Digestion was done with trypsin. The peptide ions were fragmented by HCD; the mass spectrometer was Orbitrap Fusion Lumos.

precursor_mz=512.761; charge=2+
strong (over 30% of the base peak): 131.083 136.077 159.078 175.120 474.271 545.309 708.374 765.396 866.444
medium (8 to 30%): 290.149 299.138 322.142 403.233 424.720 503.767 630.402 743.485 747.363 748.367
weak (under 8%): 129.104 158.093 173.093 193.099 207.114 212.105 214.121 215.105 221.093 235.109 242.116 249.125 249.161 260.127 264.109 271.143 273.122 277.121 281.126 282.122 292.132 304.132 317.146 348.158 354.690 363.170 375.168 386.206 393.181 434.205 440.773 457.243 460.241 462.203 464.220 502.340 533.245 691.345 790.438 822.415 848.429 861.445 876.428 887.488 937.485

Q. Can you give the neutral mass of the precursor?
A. Multiplying (m/z − 1.00728) by 2 gives a neutral mass of 1023.507 Da.

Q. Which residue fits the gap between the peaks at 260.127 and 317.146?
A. Here the gap is 57.019, a match for glycine (G) with its residue mass of 57.021.

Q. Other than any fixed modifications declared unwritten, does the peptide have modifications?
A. None.

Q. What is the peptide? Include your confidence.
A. SATGYAAIDR, very strong

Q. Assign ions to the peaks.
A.
131.083	a2
136.077	imm(Y)
158.093	y1-17
159.078	b2
173.093	int(AT)
175.120	y1
193.099	int(GY-28)
207.114	int(YA-28)
221.093	int(GY)
235.109	int(YA)
242.116	b3-18
260.127	b3
273.122	y2-17
290.149	y2
292.132	int(GYA)
299.138	b4-18
304.132	int(TGY-18)
317.146	b4
322.142	int(TGY)
354.690	y6^2
363.170	int(GYAA)
386.206	y3-17
393.181	int(ATGY)
403.233	y3
424.720	y8-18^2
457.243	y4-17
460.241	y9-18^2
462.203	b5-18
474.271	y4
533.245	b6-18
545.309	y5
691.345	y6-17
708.374	y6
748.367	y7-17
765.396	y7
848.429	y8-18
866.444	y8
937.485	y9

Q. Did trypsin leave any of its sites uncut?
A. No missed sites.

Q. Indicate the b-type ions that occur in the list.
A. b2, b3 and b4.